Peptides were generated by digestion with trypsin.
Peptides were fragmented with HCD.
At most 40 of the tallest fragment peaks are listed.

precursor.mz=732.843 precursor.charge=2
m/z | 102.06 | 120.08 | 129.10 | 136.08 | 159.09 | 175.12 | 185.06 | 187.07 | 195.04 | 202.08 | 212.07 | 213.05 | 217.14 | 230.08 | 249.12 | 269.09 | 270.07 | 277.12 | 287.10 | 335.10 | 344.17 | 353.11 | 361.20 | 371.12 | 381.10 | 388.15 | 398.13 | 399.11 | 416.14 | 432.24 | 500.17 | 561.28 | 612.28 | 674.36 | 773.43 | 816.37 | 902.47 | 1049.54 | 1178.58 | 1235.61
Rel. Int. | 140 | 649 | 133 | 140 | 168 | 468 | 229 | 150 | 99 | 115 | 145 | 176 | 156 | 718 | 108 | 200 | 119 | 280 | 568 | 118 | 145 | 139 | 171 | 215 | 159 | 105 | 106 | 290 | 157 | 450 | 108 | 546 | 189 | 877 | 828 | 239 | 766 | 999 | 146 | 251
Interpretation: DNGEFEVIEAWR
Estimated probability: 0.99
Next best: none found
PTMs: none; Molecular formula: C65H93N17O22; Explained intensity: 84%; Bond coverage: 10 of 11
Fragment matches:
1049.54  y8
674.36  y5
773.43  y6
902.47  y7
230.08  b2
120.08  immonium F
287.10  b3
561.28  y4
175.12  y1
432.24  y3
399.11  b4-NH3
277.12  EF internal
1235.61  y10
269.09  b3-H2O
213.05  b2-NH3
361.20  y2
159.09  immonium W
416.14  b4
187.07  GE internal
1178.58  y9
344.17  y2-NH3
212.07  b2-H2O
102.06  immonium E
270.07  b3-NH3
202.08  a2
249.12  EF-CO internal
398.13  b4-H2O
388.15  a4